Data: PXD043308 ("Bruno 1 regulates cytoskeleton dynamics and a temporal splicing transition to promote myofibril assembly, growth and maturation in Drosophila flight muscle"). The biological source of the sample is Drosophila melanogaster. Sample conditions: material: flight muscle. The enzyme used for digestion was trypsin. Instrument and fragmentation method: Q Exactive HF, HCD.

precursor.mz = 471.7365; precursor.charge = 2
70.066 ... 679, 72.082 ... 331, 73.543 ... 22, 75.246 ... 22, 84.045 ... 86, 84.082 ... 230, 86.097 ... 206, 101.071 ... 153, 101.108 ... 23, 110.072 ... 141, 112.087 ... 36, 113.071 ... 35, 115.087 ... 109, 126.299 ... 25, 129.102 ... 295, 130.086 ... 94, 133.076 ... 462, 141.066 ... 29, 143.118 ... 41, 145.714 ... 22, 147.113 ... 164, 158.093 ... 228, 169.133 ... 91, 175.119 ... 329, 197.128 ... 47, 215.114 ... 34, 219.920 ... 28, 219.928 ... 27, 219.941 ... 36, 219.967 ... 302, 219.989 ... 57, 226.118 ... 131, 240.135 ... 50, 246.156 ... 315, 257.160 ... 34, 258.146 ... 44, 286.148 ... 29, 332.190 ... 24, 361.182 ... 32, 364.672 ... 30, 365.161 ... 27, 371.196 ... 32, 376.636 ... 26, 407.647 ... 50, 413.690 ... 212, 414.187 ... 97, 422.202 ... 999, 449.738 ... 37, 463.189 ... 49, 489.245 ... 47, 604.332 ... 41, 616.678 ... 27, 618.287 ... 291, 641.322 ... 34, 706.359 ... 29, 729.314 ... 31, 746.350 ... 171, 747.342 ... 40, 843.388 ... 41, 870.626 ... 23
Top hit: VPQEQE[+57.0215]R
Confidence: high, 90%
Modified residues: carbamidomethylation on E6; Error: +1.9 ppm; Backbone bonds with an ion: 6 of 6; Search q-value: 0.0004; Precursor neutral mass: 941.458 Da
Peak identities: 70.066 (immonium P); 72.082 (immonium V); 84.045 (immonium E-H2O); 101.071 (immonium Q); 112.087 (immonium R-NH3); 158.093 (y1-NH3+); 169.133 (a2+); 175.119 (y1+); 197.128 (b2+); 226.118 (int PQ); 361.182 (y2+); 364.672 (y5-H2O++); 365.161 (y5-NH3++); 413.690 (y6-NH3++); 422.202 (y6++); 489.245 (y3+); 618.287 (y4+); 729.314 (y5-NH3+); 746.350 (y5+); 843.388 (y6+)